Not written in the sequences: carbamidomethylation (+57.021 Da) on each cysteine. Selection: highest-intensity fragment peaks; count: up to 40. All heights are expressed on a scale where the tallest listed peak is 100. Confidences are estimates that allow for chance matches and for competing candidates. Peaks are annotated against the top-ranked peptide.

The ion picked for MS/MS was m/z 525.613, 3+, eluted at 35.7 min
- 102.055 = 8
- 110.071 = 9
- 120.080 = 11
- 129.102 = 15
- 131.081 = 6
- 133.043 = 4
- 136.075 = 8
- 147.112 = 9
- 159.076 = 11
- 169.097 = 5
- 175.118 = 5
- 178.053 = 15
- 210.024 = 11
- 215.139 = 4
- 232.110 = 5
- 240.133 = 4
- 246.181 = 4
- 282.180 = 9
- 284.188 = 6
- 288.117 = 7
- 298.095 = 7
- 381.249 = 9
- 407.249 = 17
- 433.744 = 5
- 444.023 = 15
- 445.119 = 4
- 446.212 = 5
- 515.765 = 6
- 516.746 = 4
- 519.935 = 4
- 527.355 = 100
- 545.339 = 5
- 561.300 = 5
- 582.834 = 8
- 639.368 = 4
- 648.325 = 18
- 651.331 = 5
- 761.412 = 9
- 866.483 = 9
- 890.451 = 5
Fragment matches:
m/z 175.118: y1
m/z 545.339: y5
m/z 866.483: y8
m/z 433.744: y8²⁺
m/z 639.368: y12²⁺
m/z 298.095: b2
m/z 133.043: a1
m/z 519.935: precursor-NH3³⁺
m/z 110.071: Imm-H
Best match: CHLAQVPSHTVVAR (moderate)
Observed mass: 1573.817 Da

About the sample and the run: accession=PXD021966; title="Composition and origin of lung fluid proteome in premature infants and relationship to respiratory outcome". The sample was taken from Homo sapiens. Protein digestion was performed with trypsin. These are HCD spectra acquired on Q Exactive.